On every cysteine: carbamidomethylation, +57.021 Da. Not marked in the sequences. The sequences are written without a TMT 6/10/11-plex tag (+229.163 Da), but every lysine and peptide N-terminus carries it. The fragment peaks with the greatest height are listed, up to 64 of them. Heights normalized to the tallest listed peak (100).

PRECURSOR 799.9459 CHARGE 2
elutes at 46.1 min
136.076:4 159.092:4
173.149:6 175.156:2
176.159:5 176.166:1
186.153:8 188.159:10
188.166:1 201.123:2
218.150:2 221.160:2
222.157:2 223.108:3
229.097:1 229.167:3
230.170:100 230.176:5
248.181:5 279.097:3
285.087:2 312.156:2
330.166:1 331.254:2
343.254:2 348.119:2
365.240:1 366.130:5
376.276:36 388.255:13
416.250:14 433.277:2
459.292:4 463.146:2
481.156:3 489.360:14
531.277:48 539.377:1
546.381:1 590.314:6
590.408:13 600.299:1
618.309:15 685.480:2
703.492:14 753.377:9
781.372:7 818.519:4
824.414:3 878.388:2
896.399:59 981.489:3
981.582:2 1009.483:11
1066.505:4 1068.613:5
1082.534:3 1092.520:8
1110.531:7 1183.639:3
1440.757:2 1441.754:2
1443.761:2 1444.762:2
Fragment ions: 376.28 = y1+ +K; 489.36 = y2+ +I; 590.41 = y3+ +T; 703.49 = y4+ +L; 818.52 = y5+ +D; 981.58 = y6+ +Y; 1068.61 = y7+ +S; 1183.64 = y8+ +D; 416.25 = b1+ +W; 531.28 = b2+ +D; 618.31 = b3+ +S; 781.37 = b4+ +Y; 896.40 = b5+ +D; 1009.48 = b6+ +L; 1110.53 = b7+ +T; 685.48 = y4-H2O+; 600.30 = b3-H2O+; 878.39 = b5-H2O+; 1092.52 = b7-H2O+; 388.26 = a1+; 590.31 = a3+; 753.38 = a4+; 981.49 = a6+; 1082.53 = a7+; 279.10 = internal YD; 312.16 = internal DLT-H2O; 330.17 = internal DLT; 348.12 = internal DSY-H2O; 366.13 = internal DSY; 481.16 = internal DSYD; 136.08 = imm. Y; 159.09 = imm. W; 230.17 = cleaved tag
Best candidate: WDSYDLTIK
Probability correct: 0.99
Modifications: only the fixed ones | Chemical formula: C69[13C]8H117N13[15N]2O21 | Explained intensity: 82% | Bonds covered: 8 of 8 | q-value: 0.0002

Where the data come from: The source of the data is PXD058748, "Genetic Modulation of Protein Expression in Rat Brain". The biological material was derived from Rattus norvegicus. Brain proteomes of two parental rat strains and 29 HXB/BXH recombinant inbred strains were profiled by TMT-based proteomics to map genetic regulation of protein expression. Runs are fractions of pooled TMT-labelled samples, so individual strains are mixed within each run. Sample details: material: whole brain. Cleaved with trypsin. Run on Orbitrap Fusion, fragmented with HCD.